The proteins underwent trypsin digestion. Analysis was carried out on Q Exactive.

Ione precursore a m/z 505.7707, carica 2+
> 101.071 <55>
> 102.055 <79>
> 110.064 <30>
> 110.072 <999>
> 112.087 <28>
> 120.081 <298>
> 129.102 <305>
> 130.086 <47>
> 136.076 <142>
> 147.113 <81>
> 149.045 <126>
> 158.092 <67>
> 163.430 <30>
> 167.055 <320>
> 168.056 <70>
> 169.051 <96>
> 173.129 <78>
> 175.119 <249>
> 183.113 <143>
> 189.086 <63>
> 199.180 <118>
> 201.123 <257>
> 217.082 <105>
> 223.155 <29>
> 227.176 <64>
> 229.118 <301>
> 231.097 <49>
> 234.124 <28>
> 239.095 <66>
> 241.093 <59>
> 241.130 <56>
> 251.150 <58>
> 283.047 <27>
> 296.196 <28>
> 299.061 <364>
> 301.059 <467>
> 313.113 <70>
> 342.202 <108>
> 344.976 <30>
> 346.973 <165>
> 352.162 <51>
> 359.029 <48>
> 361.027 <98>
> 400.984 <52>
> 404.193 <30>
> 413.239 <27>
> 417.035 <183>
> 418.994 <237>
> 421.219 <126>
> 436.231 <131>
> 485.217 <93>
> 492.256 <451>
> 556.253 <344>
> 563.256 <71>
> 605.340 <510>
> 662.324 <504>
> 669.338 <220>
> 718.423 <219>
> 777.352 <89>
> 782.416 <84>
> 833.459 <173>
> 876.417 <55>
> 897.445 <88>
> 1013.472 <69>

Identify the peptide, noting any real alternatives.
LDILAYM[Oxidation]R, probability 0.99

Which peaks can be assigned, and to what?
ion	m/z
imm. R-NH3	112.087
imm. Y	136.076
y1-NH3	158.092
y1	175.119
a2	201.123
b2	229.118
b3	342.202
internal-DILA	413.239
y3-CH4SO	421.219
y3	485.217
y4-CH4SO	492.256
y4	556.253
y5-CH4SO	605.340
y5	669.338
y6-CH4SO	718.423
y6	782.416
y7	897.445

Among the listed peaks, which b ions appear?
b2 and b3.

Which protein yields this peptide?
Glutathione peroxidase (A0A8D1MGB1), residues 210 to 217 (not unique: other genes encoding it, 8).

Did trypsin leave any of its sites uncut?
None present.